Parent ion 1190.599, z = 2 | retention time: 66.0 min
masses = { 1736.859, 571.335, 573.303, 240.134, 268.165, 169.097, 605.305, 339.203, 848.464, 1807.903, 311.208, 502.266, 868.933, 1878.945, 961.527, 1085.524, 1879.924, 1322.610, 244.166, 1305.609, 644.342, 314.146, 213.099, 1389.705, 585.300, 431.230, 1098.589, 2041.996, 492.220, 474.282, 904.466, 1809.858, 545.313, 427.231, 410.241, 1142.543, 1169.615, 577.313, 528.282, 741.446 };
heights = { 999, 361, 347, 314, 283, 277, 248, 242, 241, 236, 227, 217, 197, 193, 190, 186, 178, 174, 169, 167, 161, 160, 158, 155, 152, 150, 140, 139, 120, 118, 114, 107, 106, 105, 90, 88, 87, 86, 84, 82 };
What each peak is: 1736.859: y15, 571.335: y4, 573.303: b6, 240.134: b3, 268.165: int PAV, 169.097: b2, 339.203: b4, 1807.903: y16, 311.208: a4, 502.266: b5, 868.933: y15^2, 1878.945: y17, 961.527: y8, 644.342: b7, 1389.705: y12, 431.230: int PAVY, 1098.589: y9, 2041.996: y18, 474.282: y3, 1809.858: b18, 545.313: a6, 1169.615: y10, 741.446: y6
Putative peptide: APAVYAAPSYGYAHGYGIPIWR (99%)
Chemical formula: C115H158N28O28; Explained intensity: 68%; Bonds covered: 13 of 21; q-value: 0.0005; From protein: Uncharacterized protein (HERILL_LOCUS4010, A0A7R8UHX2); Location: 58-79; Stretches of unproven order: A1-P2, P8-Y10, G11-Y12, G15-Y16, G17-I18, I20-R22

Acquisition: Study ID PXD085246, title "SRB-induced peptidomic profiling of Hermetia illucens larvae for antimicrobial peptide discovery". The sample is from Hermetia illucens. Recorded for this sample: material: whole larvae; time: fifth-instar larvae, 24 h after challenge; treatment: untreated control; extract: 8 M urea lysate, ultrafiltration filtrate (peptides). The experiment did not involve protease digestion of the sample. Precursors were fragmented using HCD; instrument: Q Exactive HF-X.